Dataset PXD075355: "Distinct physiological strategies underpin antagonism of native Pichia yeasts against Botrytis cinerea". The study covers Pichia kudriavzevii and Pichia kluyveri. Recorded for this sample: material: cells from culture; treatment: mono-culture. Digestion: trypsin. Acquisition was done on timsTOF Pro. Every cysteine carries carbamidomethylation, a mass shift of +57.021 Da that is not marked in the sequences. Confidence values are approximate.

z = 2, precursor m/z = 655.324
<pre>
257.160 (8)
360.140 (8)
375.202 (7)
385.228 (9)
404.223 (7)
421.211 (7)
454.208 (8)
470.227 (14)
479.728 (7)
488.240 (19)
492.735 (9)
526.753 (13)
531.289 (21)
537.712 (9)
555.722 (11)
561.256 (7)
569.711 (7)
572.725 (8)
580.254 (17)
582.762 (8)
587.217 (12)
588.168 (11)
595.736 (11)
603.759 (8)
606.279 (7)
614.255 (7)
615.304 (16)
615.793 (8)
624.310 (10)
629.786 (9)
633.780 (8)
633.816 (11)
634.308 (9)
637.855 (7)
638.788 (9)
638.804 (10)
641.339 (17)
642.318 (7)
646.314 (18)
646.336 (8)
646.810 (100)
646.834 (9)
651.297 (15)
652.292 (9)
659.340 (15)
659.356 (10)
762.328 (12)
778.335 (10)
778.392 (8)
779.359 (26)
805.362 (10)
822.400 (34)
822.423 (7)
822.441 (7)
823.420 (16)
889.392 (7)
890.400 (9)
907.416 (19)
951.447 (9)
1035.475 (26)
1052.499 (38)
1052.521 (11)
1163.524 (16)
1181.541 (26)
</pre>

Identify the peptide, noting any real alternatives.
1. KETEYQQQQK (0.99)

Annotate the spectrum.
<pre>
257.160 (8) y2-H2O
360.140 (8) ETE internal
375.202 (7) n/a
385.228 (9) n/a
404.223 (7) n/a
421.211 (7) n/a
454.208 (8) b7^2
470.227 (14) b4-H2O
479.728 (7) n/a
488.240 (19) b4
492.735 (9) n/a
526.753 (13) y8^2
531.289 (21) y4
537.712 (9) n/a
555.722 (11) n/a
561.256 (7) n/a
569.711 (7) n/a
572.725 (8) n/a
580.254 (17) n/a
582.762 (8) y9-NH3^2
587.217 (12) n/a
588.168 (11) n/a
595.736 (11) n/a
603.759 (8) n/a
606.279 (7) n/a
614.255 (7) n/a
615.304 (16) n/a
615.793 (8) n/a
624.310 (10) n/a
629.786 (9) n/a
633.780 (8) n/a
633.816 (11) n/a
634.308 (9) n/a
637.855 (7) n/a
638.788 (9) n/a
638.804 (10) n/a
641.339 (17) n/a
642.318 (7) y5-NH3
646.314 (18) precursor-H2O^2
646.336 (8) n/a
646.810 (100) precursor-NH3^2
646.834 (9) n/a
651.297 (15) b5
652.292 (9) n/a
659.340 (15) y5
659.356 (10) n/a
762.328 (12) b6-NH3
778.335 (10) n/a
778.392 (8) n/a
779.359 (26) b6
805.362 (10) n/a
822.400 (34) y6
822.423 (7) n/a
822.441 (7) n/a
823.420 (16) n/a
889.392 (7) b7-H2O
890.400 (9) b7-NH3
907.416 (19) b7
951.447 (9) y7
1035.475 (26) b8
1052.499 (38) y8
1052.521 (11) n/a
1163.524 (16) b9
1181.541 (26) y9
</pre>